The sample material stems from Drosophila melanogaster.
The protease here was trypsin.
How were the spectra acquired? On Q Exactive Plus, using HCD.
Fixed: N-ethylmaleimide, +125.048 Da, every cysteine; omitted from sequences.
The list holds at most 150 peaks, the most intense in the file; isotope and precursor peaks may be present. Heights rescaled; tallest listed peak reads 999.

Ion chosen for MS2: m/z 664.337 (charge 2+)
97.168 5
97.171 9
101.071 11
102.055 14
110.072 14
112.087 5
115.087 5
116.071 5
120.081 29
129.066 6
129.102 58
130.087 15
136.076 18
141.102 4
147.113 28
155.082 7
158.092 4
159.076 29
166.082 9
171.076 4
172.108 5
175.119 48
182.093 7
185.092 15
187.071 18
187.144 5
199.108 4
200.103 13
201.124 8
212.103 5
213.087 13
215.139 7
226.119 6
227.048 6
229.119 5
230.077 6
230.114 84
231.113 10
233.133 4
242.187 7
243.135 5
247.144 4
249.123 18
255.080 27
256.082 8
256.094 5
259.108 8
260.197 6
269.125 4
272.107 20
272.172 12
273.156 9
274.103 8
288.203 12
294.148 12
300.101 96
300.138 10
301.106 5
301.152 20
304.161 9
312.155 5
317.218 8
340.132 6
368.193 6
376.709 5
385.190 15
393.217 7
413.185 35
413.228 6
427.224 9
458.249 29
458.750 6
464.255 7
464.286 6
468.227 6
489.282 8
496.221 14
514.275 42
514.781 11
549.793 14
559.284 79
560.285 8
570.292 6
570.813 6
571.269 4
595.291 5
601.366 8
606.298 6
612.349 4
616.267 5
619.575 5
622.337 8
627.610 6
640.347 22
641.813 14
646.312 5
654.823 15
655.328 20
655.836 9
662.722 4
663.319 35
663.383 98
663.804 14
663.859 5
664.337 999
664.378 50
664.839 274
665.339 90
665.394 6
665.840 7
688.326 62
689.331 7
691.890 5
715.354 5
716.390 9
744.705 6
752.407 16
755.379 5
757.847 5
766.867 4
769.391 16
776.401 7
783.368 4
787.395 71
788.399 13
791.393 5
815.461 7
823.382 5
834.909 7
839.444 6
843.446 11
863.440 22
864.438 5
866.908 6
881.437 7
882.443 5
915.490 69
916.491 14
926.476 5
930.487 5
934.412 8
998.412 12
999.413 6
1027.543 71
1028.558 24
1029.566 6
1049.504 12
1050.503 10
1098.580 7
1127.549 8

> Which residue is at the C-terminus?
Arginine (R).

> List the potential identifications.
CAIKVEPSAER, probability 0.99

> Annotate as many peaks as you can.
[(102.055, "imm E"), (112.087, "imm R-NH3"), (158.092, "y1-NH3"), (175.119, "y1"), (272.107, "a2"), (300.101, "b2"), (301.106, "b2 M+1"), (304.161, "y2"), (385.190, "a3"), (413.185, "b3"), (458.249, "y8++"), (458.750, "y8++ M+1"), (559.284, "y5"), (560.285, "y5 M+1"), (622.337, "b5-H2O"), (640.347, "b5"), (655.328, "p-H2O++"), (655.836, "p-H2O++ M+1"), (664.337, "p++"), (664.839, "p++ M+1"), (665.339, "p++ M+2"), (665.840, "p++ M+3"), (688.326, "y6"), (689.331, "y6 M+1"), (769.391, "b6"), (787.395, "y7"), (788.399, "y7 M+1"), (915.490, "y8"), (916.491, "y8 M+1")]
Apparently also in the isolation window: EFGESLGGNYPR/2 at m/z 663.31, with y2 272.172, y5 606.298, y6 663.319, y7 776.401, y8 863.440, y10 1049.504